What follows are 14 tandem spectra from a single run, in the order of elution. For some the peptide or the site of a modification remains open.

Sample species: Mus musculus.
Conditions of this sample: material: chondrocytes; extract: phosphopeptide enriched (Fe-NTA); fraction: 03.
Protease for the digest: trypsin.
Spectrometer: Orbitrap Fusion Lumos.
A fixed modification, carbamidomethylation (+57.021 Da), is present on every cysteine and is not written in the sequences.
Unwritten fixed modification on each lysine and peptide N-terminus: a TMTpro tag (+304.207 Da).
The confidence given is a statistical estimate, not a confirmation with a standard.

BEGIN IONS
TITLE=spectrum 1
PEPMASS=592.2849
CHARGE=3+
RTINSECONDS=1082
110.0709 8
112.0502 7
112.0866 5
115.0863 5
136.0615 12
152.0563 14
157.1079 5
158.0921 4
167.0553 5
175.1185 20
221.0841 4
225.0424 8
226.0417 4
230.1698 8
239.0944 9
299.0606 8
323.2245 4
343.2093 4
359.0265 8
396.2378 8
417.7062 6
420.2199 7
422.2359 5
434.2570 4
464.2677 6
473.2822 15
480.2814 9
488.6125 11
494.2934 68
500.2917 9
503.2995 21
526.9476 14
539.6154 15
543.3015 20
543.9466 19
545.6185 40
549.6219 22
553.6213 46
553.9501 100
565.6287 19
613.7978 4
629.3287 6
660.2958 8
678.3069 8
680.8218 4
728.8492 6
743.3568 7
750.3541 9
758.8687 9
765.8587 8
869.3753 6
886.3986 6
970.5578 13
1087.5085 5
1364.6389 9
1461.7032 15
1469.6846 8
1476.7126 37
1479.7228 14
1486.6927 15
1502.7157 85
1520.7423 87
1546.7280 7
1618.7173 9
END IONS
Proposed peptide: ERPSS[Phospho]REETSGR (favoured); or ERPS[Phospho]SREETSGR (outside chance)
Localization is not certain.
Interpreted peaks (best match): y1 175.1185, y4 420.2199, y6 678.3069, y7^2+ 417.7062, b1 434.2570, b7^2+ 613.7978, b9^2+ 728.8492, y1-H2O 157.1079, y1-NH3 158.0921, y6-H2O 660.2958, y10-H3PO4 1087.5085, b5-H3PO4^2+ 422.2359, b6-H3PO4^2+ 500.2917, b8-H3PO4^2+ 629.3287, imm. R-NH3 112.0866

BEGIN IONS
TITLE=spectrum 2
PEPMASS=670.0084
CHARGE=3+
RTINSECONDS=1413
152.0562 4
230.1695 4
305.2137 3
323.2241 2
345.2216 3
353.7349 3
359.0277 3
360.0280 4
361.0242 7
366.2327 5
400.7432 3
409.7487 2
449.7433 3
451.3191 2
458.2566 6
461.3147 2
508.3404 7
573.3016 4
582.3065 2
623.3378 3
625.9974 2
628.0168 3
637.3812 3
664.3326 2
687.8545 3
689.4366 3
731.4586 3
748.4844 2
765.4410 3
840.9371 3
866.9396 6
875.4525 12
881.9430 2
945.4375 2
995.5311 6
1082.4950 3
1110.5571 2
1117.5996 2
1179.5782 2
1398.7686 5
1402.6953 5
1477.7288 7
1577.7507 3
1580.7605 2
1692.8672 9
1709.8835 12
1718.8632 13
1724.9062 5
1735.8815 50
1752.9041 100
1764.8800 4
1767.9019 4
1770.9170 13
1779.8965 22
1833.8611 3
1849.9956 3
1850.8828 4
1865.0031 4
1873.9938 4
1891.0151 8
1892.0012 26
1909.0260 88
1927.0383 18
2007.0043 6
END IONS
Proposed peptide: RNRS[Phospho]DTEQEGK (probable)
Chemical formula: C66[13C]14H137N22[15N]4O31P | Theoretical neutral mass: 2007.0032 Da | Error: +0.1 ppm | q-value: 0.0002 | Residues whose order the peaks leave open: N2-R3, T6-E7
Interpreted peaks: y1 451.3191, y2 508.3404, y3 637.3812, y4 765.4410, y6 995.5311, y7 1110.5571, b1 461.3147, b3 731.4586, b3^2+ 366.2327, y8-H3PO4 1179.5782, b4-H3PO4^2+ 400.7432, b5-H3PO4^2+ 458.2566, b7-H3PO4^2+ 573.3016, b9-H3PO4 1402.6953, parent-NH3^3+ 664.3326, whole tag 305.2137

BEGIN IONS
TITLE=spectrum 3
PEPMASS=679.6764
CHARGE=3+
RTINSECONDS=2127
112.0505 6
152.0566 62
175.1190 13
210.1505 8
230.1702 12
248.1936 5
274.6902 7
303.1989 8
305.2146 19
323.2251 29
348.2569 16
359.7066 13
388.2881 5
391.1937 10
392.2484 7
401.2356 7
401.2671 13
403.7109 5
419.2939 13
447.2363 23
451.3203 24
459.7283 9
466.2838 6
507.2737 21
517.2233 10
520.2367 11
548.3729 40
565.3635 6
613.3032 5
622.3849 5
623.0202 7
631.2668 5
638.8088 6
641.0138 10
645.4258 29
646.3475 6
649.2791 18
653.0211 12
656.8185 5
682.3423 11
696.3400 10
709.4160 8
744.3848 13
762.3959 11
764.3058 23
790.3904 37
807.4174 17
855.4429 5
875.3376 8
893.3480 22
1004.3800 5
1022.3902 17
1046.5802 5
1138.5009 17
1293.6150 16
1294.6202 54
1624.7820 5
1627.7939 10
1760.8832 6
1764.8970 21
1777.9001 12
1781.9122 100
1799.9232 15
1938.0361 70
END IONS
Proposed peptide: RTSEDTSSGS[Phospho]PPK (probable)
Chemical formula: C69[13C]14H140N19[15N]4O33P | Theoretical neutral mass: 2036.0073 Da | Error: +0.1 ppm | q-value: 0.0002 | Residues whose order the peaks leave open: R1-D5, T6-G9
Interpreted peaks: y1 451.3203, y2 548.3729, y2^2+ 274.6902, y3 645.4258, b5^2+ 447.2363, b9^2+ 613.3032, y8-H3PO4 1046.5802, b10-H3PO4 1294.6202, b11-H3PO4^2+ 696.3400, whole tag 305.2146

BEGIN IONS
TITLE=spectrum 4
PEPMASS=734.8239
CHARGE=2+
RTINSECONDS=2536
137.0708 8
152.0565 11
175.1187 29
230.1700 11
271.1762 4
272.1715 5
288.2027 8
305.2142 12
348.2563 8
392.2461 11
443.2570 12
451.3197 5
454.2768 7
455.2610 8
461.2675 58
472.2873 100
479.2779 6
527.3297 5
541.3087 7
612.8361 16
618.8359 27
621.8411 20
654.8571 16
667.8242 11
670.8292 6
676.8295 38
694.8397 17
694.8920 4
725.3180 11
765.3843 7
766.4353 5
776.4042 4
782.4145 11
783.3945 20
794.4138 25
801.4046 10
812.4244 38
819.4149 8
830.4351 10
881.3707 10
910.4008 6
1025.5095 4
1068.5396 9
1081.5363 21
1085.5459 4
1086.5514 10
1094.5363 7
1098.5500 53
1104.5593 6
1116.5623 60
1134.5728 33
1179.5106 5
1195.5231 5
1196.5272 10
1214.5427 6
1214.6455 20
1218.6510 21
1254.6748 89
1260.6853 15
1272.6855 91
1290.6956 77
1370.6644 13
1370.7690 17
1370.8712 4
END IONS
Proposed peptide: SS[Phospho]PSSS[Phospho]PSLR (probable)
Chemical formula: C48[13C]7H96N14[15N]2O26P2 | Theoretical neutral mass: 1467.6332 Da | Error: +0.0 ppm | Residues whose order the peaks leave open: P3-S6, P7-S8
Interpreted peaks: y1 175.1187, y2 288.2027, y4 472.2873, y8 910.4008, b1 392.2461, y2-NH3 271.1762, y4-H2O 454.2768, y4-NH3 455.2610, y5-H3PO4 541.3087, y8-H3PO4 812.4244, b2-H3PO4 461.2675, b4-H2O 725.3180, whole tag 305.2142

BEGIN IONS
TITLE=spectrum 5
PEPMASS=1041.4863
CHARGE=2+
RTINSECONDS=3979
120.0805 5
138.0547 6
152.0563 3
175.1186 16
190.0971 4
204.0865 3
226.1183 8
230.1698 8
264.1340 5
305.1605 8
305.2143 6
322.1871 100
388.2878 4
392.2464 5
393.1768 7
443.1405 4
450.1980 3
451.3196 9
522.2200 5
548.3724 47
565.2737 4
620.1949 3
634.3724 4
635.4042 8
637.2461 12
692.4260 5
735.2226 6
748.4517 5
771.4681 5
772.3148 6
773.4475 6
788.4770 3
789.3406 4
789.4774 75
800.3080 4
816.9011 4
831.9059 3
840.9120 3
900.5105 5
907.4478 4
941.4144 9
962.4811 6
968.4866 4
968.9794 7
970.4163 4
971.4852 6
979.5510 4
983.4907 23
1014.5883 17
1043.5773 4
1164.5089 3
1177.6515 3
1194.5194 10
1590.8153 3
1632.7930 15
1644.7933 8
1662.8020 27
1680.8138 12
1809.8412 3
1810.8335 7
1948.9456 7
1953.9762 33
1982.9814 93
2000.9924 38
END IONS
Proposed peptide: SLERPSS[Phospho]SASMAGDFR (uncertain); or SLERPS[Phospho]SSASMAGDFR (outside chance)
Localization is not certain.
Interpreted peaks (best match): y1 175.1186, y2 322.1871, y5 565.2737, y9 941.4144, b1 392.2464, b3 634.3724, y2-NH3 305.1605, y12-H3PO4 1194.5194, b4-NH3 773.4475, b7-H3PO4 1043.5773, b14-H3PO4 1662.8020, b14-H3PO4^2+ 831.9059, imm. F 120.0805, whole tag 305.2143

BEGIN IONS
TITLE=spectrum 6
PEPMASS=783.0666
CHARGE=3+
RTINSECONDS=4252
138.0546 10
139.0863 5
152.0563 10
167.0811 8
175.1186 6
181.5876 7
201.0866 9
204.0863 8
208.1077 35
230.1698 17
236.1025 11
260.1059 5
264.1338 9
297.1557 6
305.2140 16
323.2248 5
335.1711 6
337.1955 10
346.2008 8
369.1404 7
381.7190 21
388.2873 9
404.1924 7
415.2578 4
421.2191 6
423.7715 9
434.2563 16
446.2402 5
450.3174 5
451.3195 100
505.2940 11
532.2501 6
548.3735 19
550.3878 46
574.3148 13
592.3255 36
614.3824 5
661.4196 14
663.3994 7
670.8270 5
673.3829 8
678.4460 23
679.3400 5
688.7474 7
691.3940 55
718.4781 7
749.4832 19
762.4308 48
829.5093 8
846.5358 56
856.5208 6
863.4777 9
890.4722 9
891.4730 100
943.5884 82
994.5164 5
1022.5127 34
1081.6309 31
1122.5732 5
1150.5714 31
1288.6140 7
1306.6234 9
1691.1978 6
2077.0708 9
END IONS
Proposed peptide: EASVAEMQSS[Phospho]PPAQVK (probable); or EASVAEMQS[Phospho]SPPAQVK (outside chance)
Localization is not certain.
Chemical formula: C85[13C]14H166N21[15N]4O35PS | Theoretical neutral mass: 2346.1788 Da | Error: -0.3 ppm | Residues whose order the peaks leave open: S9-S10
Interpreted peaks (best match): y1 451.3195, y2 550.3878, y3 678.4460, y4 749.4832, y5 846.5358, y5^2+ 423.7715, y6 943.5884, b1 434.2563, b2 505.2940, b3 592.3255, b4 691.3940, b5 762.4308, b6 891.4730, b7 1022.5127, b8 1150.5714, y3-NH3 661.4196, y5-NH3 829.5093, y5-NH3^2+ 415.2578, b3-H2O 574.3148, b4-H2O 673.3829, b10-H3PO4 1306.6234, a4 663.3994, a6 863.4777, a7 994.5164, a8 1122.5732, AE internal 201.0866, MQ internal 260.1059, PAQ internal 297.1557, whole tag 305.2140

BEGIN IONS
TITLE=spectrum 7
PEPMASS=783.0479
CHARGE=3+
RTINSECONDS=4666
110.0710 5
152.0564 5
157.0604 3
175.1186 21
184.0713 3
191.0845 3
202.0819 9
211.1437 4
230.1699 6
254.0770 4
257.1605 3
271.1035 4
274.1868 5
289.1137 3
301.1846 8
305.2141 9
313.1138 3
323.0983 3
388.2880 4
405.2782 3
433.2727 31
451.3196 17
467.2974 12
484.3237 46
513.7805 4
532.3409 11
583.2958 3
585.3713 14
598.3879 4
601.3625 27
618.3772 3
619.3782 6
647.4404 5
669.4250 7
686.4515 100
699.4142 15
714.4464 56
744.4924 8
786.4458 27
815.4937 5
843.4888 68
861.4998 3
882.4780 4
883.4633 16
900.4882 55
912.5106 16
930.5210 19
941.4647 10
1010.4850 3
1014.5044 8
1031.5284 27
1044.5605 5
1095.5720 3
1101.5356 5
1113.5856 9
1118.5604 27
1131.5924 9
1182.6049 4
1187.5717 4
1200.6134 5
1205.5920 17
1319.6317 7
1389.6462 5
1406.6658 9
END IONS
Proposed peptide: QVS[Phospho]LESNSSMNSNTPLVR (secure)
Chemical formula: C87[13C]7H161N26[15N]2O37PS | Theoretical neutral mass: 2346.1211 Da | Error: +0.3 ppm | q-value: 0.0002 | Residues whose order the peaks leave open: S3-E5, P15-L16
Interpreted peaks: y1 175.1186, y2 274.1868, y4 484.3237, y5 585.3713, y6 699.4142, y7 786.4458, y8 900.4882, y9 1031.5284, y10 1118.5604, y11 1205.5920, y12 1319.6317, y13 1406.6658, b1 433.2727, b2 532.3409, b5 941.4647, y2-NH3 257.1605, y4-NH3 467.2974, y8-H2O 882.4780, y8-NH3 883.4633, y9-NH3 1014.5044, y10-NH3 1101.5356, y11-H2O 1187.5717, y13-NH3 1389.6462, b3-H3PO4 601.3625, b4-H3PO4 714.4464, b5-H3PO4 843.4888, b6-H3PO4 930.5210, b6-H2O 1010.4850, b7-H3PO4 1044.5605, b8-H3PO4 1131.5924, a1 405.2782, SN-H2O internal 184.0713, SN internal 202.0819, PL internal 211.1437, SNS-H2O internal 271.1035, SNS internal 289.1137, whole tag 305.2141

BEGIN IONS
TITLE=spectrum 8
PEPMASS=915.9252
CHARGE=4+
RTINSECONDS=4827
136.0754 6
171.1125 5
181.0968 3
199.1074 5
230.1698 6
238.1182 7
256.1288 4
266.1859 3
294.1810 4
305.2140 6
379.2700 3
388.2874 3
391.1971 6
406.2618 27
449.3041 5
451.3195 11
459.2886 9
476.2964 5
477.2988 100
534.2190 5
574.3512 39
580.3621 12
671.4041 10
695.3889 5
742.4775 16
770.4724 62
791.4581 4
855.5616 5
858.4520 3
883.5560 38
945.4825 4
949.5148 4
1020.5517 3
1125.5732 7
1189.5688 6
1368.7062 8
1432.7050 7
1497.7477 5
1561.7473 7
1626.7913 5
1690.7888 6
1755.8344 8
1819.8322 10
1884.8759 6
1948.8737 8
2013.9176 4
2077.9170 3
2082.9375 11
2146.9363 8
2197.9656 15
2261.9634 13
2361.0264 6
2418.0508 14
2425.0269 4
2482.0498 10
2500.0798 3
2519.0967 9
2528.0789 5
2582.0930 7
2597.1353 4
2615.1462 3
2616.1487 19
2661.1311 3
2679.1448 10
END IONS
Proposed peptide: TAPPVLPTGYDS[Phospho]EEEEESRPM[Oxidation]SYDEK (probable); or TAPPVLPT[Phospho]GYDSEEEEESRPM[Oxidation]SYDEK (outside chance)
Localization is not certain.
Chemical formula: C142[13C]14H241N32[15N]4O60PS | Theoretical neutral mass: 3659.6723 Da | Error: -0.2 ppm | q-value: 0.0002 | Residues whose order the peaks leave open: P7-S12, S18-R19, P20-M21
Interpreted peaks (best match): y1 451.3195, y2 580.3621, y3 695.3889, y4 858.4520, y5 945.4825, y7 1189.5688, y9 1432.7050, y10 1561.7473, y11 1690.7888, y12 1819.8322, y13 1948.8737, y14 2077.9170, b1 406.2618, b2 477.2988, b3 574.3512, b4 671.4041, b5 770.4724, b6 883.5560, y7-CH4SO 1125.5732, y9-CH4SO 1368.7062, y10-CH4SO 1497.7477, y11-CH4SO 1626.7913, y12-CH4SO 1755.8344, y13-CH4SO 1884.8759, y14-CH4SO 2013.9176, y15-H3PO4 2146.9363, y16-H3PO4 2261.9634, y17-H3PO4 2425.0269, y18-H3PO4 2482.0498, b2-H2O 459.2886, a2 449.3041, a5 742.4775, a6 855.5616, PT-CO internal 171.1125, PT-H2O internal 181.0968, PT internal 199.1074, PTG-H2O internal 238.1182, PTG internal 256.1288, PPV internal 294.1810, PTGYD internal 534.2190, imm. Y 136.0754, whole tag 305.2140

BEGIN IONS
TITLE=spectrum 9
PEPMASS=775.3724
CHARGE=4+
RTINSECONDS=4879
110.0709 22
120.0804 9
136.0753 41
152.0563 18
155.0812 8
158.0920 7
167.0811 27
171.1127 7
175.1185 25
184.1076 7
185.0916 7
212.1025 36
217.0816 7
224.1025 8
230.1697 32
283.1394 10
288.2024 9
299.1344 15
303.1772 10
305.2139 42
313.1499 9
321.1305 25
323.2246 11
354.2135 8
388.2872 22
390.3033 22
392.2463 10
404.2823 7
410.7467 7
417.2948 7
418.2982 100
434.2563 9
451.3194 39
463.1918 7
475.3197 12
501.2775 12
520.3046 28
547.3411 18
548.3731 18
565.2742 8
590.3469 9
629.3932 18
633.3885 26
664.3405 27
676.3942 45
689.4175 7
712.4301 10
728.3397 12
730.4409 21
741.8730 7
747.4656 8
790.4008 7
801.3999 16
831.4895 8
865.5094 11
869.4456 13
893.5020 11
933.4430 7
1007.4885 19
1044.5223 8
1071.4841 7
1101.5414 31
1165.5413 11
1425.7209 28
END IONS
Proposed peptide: LPNTYPNS[Phospho]PSPGPGGLGGSVHYATM[Oxidation]AR (uncertain); or LPNTYPNSPS[Phospho]PGPGGLGGSVHYATM[Oxidation]AR (outside chance)
Localization is not certain.
Interpreted peaks (best match): y1 175.1185, y5 565.2742, y5^2+ 283.1394, y6 728.3397, y11 1165.5413, b1 418.2982, b3 629.3932, b4 730.4409, b5 893.5020, y1-NH3 158.0920, y5-CH4SO 501.2775, y6-CH4SO 664.3405, y7-CH4SO 801.3999, y10-CH4SO 1044.5223, y11-CH4SO 1101.5414, y15-CH4SO 1425.7209, b4-H2O 712.4301, a1 390.3033, a5 865.5094, GPG internal 212.1025, PNT internal 313.1499, imm. H 110.0709, imm. Y 136.0753, whole tag 305.2139

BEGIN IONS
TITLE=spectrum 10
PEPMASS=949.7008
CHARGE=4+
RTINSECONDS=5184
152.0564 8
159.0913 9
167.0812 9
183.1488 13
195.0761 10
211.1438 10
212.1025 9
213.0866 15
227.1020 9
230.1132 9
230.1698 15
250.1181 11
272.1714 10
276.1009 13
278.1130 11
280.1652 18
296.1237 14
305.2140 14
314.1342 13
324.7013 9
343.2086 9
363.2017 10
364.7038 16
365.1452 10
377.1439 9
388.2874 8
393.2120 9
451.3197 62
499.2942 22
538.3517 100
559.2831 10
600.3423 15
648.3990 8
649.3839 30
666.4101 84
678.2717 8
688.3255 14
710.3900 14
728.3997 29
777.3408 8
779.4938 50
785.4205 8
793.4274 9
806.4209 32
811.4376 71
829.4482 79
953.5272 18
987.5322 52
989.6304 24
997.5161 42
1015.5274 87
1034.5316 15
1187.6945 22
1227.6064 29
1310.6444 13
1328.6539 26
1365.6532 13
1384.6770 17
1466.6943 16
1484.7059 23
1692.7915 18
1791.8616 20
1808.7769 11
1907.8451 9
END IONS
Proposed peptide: GHTQTWPDTSS[Phospho]PEVM[Oxidation]QTQVES[Phospho]PLLQSK (favoured); or GHTQTWPDTS[Phospho]SPEVM[Oxidation]QTQVES[Phospho]PLLQSK (outside chance); or GHTQTWPDTSS[Phospho]PEVM[Oxidation]QT[Phospho]QVESPLLQSK (outside chance)
Localization is not certain.
Interpreted peaks (best match): y1 451.3197, y2 538.3517, y3 666.4101, y4 779.4938, y6 989.6304, b2 499.2942, b3 600.3423, b4 728.3997, b4^2+ 364.7038, b5 829.4482, b6 1015.5274, b8 1227.6064, b9 1328.6539, b13 1808.7769, b14 1907.8451, y3-H2O 648.3990, y3-NH3 649.3839, y3-H2O^2+ 324.7013, y8-H3PO4 1187.6945, b4-H2O 710.3900, b5-H2O 811.4376, b6-H2O 997.5161, b9-H2O 1310.6444, b11-H3PO4 1484.7059, a6 987.5322, PL-CO internal 183.1488, PL internal 211.1438, TQ-H2O internal 212.1025, PD internal 213.0866, PE internal 227.1020, TQ internal 230.1132, M[Oxidation]Q internal 276.1009, PDT-H2O internal 296.1237, PDT internal 314.1342, imm. W 159.0913, whole tag 305.2140

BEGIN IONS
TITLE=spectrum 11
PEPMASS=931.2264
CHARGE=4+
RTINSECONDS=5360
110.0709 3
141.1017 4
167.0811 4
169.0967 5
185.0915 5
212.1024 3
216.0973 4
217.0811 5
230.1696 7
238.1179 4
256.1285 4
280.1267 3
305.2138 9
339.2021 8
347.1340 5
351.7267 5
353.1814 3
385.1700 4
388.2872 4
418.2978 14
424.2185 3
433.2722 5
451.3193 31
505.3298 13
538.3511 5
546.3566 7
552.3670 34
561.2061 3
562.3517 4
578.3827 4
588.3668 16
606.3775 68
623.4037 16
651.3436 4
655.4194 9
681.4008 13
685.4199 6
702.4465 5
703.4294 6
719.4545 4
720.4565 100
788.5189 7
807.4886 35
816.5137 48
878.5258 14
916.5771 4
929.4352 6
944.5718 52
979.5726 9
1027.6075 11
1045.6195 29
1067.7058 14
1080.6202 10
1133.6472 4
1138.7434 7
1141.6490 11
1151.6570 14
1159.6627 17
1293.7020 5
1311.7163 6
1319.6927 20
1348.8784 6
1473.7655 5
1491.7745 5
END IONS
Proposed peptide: LSTPLQTNCTASESVVQS[Phospho]PSVATTASPATK (favoured); or LSTPLQTNCTASES[Phospho]VVQSPSVATTASPATK (outside chance); or LSTPLQTNCTASESVVQSPS[Phospho]VATTASPATK (outside chance); or LSTPLQTNCTAS[Phospho]ESVVQSPSVATTASPATK (outside chance)
Localization is not certain.
Interpreted peaks (best match): y1 451.3193, y2 552.3670, y3 623.4037, y4 720.4565, y5 807.4886, y6 878.5258, y7 979.5726, y8 1080.6202, y9 1151.6570, b1 418.2978, b2 505.3298, b3 606.3775, b4 703.4294, b5 816.5137, b6 944.5718, b7 1045.6195, b8 1159.6627, b9 1319.6927, b11 1491.7745, y4-H2O 702.4465, y4-H2O^2+ 351.7267, y9-H2O 1133.6472, b3-H2O 588.3668, b4-H2O 685.4199, b7-H2O 1027.6075, b8-H2O 1141.6490, b11-H2O 1473.7655, a3 578.3827, a5 788.5189, a6 916.5771, PA-CO internal 141.1017, PS-H2O internal 167.0811, PA internal 169.0967, PS internal 185.0915, TN internal 216.0973, SE internal 217.0811, ASP-H2O internal 238.1179, ASP internal 256.1285, PLQ internal 339.2021, whole tag 305.2138

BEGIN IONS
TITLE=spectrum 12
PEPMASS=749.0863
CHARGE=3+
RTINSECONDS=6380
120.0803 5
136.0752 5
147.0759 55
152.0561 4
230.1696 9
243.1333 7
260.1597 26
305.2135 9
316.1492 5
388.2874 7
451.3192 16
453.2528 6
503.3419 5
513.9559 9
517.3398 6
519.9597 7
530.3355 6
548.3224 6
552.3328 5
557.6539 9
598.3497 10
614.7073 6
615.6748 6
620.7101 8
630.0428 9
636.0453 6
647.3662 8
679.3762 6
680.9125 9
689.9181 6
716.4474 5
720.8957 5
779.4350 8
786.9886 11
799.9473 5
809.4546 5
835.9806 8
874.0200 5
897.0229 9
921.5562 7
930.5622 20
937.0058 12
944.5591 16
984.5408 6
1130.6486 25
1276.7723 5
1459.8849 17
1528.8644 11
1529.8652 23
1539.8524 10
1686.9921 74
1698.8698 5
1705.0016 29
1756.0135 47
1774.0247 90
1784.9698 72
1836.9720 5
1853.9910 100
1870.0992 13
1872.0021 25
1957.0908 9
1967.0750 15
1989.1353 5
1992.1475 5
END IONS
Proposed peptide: RS[Phospho]AKPETVIDSLLQ (secure)
Chemical formula: C83[13C]14H168N21[15N]4O32P | Theoretical neutral mass: 2244.2376 Da | Error: -0.2 ppm | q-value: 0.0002 | Residues whose order the peaks leave open: R1-E6, T7-V8, D10-S11
Interpreted peaks: y1 147.0759, y2 260.1597, b6^2+ 679.3762, b8^2+ 779.4350, b9^2+ 835.9806, b11^2+ 937.0058, y2-NH3 243.1333, y11-NH3 1529.8652, b2-H3PO4 530.3355, b4-H3PO4^2+ 517.3398, b7-H3PO4^2+ 680.9125, b7-H2O^2+ 720.8957, b8-H3PO4 1459.8849, b8-H2O 1539.8524, b9-H3PO4^2+ 786.9886, b12-H3PO4^2+ 944.5591, b12-H2O^2+ 984.5408, IDS internal 316.1492, whole tag 305.2135

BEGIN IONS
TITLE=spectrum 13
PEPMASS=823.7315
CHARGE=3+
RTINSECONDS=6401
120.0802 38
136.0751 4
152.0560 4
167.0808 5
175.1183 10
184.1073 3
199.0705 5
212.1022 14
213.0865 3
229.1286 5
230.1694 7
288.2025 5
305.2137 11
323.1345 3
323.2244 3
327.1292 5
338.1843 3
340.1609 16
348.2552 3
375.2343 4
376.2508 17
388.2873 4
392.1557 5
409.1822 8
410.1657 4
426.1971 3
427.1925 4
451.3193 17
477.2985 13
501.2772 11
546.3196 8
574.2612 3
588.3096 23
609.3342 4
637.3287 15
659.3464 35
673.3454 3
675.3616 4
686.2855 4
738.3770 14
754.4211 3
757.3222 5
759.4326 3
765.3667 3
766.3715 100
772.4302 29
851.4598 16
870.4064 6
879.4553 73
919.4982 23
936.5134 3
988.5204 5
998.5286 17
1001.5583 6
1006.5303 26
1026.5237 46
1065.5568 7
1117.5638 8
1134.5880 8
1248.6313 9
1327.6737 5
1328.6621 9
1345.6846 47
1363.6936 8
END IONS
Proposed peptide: ATCELFPNQSFLASGS[Phospho]SIR (probable); or ATCELFPNQSFLAS[Phospho]GSSIR (outside chance); or ATCELFPNQSFLASGSS[Phospho]IR (outside chance)
Localization is not certain.
Chemical formula: C98[13C]7H167N26[15N]2O36PS | Theoretical neutral mass: 2468.1732 Da | Error: -0.2 ppm | Residues whose order the peaks leave open: P7-F11, S14-S16
Interpreted peaks (best match): y1 175.1183, y2 288.2025, y3 375.2343, y6 686.2855, y7 757.3222, y8 870.4064, b1 376.2508, b2 477.2985, b3 637.3287, b4 766.3715, b5 879.4553, b6 1026.5237, y5-H3PO4 501.2772, y6-H3PO4 588.3096, y7-H3PO4 659.3464, y8-H3PO4 772.4302, y8-NH3^2+ 427.1925, y9-H3PO4 919.4982, y10-H3PO4 1006.5303, y11-H3PO4 1134.5880, y12-H3PO4 1248.6313, y13-H3PO4 1345.6846, y13-H3PO4^2+ 673.3454, a1 348.2552, a3 609.3342, a4 738.3770, a5 851.4598, a6 998.5286, PN-CO internal 184.1073, PN internal 212.1022, PNQ internal 340.1609, PNQSF internal 574.2612, imm. F 120.0802, whole tag 305.2137

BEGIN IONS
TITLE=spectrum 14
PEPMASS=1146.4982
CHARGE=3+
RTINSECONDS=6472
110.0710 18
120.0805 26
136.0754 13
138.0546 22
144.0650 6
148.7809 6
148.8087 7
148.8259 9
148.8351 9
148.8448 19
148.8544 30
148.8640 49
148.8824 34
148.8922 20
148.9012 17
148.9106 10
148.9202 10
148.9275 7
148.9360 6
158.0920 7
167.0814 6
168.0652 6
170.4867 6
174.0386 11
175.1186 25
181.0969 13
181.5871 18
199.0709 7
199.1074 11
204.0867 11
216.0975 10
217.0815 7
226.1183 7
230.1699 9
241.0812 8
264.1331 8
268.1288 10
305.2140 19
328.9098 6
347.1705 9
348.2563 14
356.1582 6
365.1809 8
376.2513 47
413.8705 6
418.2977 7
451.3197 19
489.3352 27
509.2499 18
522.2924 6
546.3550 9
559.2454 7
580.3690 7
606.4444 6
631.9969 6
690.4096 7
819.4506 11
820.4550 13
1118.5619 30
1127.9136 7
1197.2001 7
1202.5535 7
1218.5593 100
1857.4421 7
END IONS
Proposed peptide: AIGSGES[Phospho]ETPPST[Phospho]PTSQEPSSSGGFEFFR (outside chance); or AIGSGESET[Phospho]PPST[Phospho]PTSQEPSSSGGFEFFR (outside chance); or AIGSGES[Phospho]ETPPS[Phospho]TPTSQEPSSSGGFEFFR (outside chance); or AIGSGES[Phospho]ETPPSTPTS[Phospho]QEPSSSGGFEFFR (outside chance)
Localization is not certain.
Interpreted peaks (best match): y1 175.1186, b1 376.2513, b2 489.3352, b3 546.3550, b5 690.4096, b6 819.4506, y1-NH3 158.0920, b9-H3PO4 1118.5619, a1 348.2563, imm. F 120.0805, whole tag 305.2140